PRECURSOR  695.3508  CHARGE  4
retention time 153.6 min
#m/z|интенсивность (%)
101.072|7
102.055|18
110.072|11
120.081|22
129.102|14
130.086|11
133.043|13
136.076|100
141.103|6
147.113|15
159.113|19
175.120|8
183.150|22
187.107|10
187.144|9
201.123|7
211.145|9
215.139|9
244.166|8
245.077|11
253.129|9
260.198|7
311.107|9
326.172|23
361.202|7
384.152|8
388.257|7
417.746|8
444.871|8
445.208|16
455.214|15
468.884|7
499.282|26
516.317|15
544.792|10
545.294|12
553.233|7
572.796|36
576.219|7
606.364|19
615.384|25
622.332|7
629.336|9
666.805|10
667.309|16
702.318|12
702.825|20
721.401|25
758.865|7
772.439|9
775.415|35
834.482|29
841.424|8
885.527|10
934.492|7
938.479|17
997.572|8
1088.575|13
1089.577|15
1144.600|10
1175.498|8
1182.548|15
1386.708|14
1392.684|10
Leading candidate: KH(cam)GLEVIYM(ox)IEPIDEYC(cam)VQQLK (very weak, 35%); or K(cam)HGLEVIYM(ox)IEPIDEYC(cam)VQQLK (very weak, 20%); or KHGLE(cam)VIYM(ox)IEPIDEYC(cam)VQQLK (very weak, 10%); or (cam)-KHGLEVIYM(ox)IEPIDEYC(cam)VQQLK (very weak, 5%)
The peaks do not settle the modification site.
Peak annotations, assuming the first: y1 = 147.113; y2 = 260.198; y3 = 388.257; y4 = 516.317; y5 = 615.384; y6 = 775.415; y7 = 938.479; y9 = 1182.548; y11 = 1392.684; b5 = 622.332; b6 = 721.401; b6++ = 361.202; b7 = 834.482; b7++ = 417.746; b8++ = 499.282; b9++ = 572.796; b10++ = 629.336; b11 = 1386.708; y1-H2O = 129.102; y1-NH3 = 130.086; int PI-CO = 183.150; int PI = 211.145; int DE = 245.077; int YM(ox) = 311.107; int PID = 326.172; int EPID = 455.214; int YM(ox)IE = 553.233; imm Q = 101.072; imm E = 102.055; imm H = 110.072; imm C(cam) = 133.043; imm Y = 136.076

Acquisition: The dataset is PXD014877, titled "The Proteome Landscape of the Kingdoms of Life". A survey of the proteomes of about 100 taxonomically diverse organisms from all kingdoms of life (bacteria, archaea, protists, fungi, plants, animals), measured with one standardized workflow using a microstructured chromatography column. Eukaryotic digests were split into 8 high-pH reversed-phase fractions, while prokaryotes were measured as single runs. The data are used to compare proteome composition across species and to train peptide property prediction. The sample: organism: Gallus gallus; fraction: high-pH fraction 7. The peptides result from digestion with trypsin. Fragmentation: HCD; instrument: Q Exactive.